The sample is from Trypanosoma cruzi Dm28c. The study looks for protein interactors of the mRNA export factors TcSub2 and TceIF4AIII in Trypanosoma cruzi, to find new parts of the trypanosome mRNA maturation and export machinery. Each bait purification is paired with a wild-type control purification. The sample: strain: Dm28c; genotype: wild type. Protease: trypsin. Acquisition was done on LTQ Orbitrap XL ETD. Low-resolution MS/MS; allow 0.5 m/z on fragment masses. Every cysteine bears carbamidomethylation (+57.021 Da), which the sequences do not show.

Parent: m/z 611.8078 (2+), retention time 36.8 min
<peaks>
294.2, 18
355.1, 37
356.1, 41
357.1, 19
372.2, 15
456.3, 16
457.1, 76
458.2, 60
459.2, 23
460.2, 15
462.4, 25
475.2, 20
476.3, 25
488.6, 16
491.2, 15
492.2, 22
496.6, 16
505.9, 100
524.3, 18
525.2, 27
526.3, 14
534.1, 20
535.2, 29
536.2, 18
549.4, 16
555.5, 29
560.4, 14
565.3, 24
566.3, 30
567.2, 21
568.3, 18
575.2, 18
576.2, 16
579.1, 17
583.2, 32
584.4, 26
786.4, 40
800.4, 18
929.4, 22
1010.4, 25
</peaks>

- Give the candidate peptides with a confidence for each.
  LVSHFTDEFK
Posterior probability: 99%

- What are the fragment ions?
  294.2 is y2, 786.4 is y6, 462.4 is y7++, 1010.4 is y8, 505.9 is y8++, 555.5 is y9++, 800.4 is b7, 929.4 is b8, 566.3 is b5-H2O

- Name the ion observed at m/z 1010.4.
  What appears at m/z 1010.4 is y8, namely the last 8 residues (SHFTDEFK), charge 1+.

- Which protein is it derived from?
  Glucose-regulated protein 78 (TCDM_07868, V5B942), residues 72 to 81.

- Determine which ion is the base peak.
  Ion: y8++. m/z: 505.9. Corresponds to the last 8 residues (SHFTDEFK), charge 2+.

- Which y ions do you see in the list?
  y2, y6, y7, y8 and y9.